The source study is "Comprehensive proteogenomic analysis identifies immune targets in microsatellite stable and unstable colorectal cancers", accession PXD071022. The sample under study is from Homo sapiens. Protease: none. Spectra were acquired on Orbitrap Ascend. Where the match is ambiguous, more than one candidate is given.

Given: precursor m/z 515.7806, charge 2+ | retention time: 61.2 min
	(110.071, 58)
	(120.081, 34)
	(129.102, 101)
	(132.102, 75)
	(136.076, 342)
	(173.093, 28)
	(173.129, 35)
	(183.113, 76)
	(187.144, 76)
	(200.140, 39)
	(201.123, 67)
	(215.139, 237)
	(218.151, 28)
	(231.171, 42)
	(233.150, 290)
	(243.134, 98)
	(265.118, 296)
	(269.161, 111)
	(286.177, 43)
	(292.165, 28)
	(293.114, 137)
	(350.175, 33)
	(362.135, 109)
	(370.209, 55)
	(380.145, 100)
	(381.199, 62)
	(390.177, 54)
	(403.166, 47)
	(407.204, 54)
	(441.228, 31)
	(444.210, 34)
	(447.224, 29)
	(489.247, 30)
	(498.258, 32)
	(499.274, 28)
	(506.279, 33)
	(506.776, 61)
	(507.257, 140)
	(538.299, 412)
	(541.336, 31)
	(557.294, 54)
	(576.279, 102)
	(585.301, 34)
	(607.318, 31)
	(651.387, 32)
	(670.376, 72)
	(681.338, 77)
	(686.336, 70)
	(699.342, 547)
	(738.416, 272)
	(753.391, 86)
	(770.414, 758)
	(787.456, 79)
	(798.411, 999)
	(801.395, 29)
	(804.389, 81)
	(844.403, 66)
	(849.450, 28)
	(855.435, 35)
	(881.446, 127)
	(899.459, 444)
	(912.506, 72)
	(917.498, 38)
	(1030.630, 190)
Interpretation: AERDLNVTI
Certainty: about even
Alternative assignments: EERGLNVTL - about even
The fragments do not clearly separate these candidates.
Precursor neutral mass: 1029.547 Da
Marked peaks, taking the likeliest candidate: 132.102 [y(1)], 173.093 [a(2)], 215.139 [y(2)-H2O], 233.150 [y(2)], 350.175 [b(6)^2], 441.228 [b(8)-H2O^2], 506.776 [precursor-H2O^2], 541.336 [y(5)-H2O], 585.301 [b(5)], 681.338 [b(6)-H2O], 699.342 [b(6)], 770.414 [a(7)], 798.411 [b(7)], 881.446 [b(8)-H2O], 899.459 [b(8)]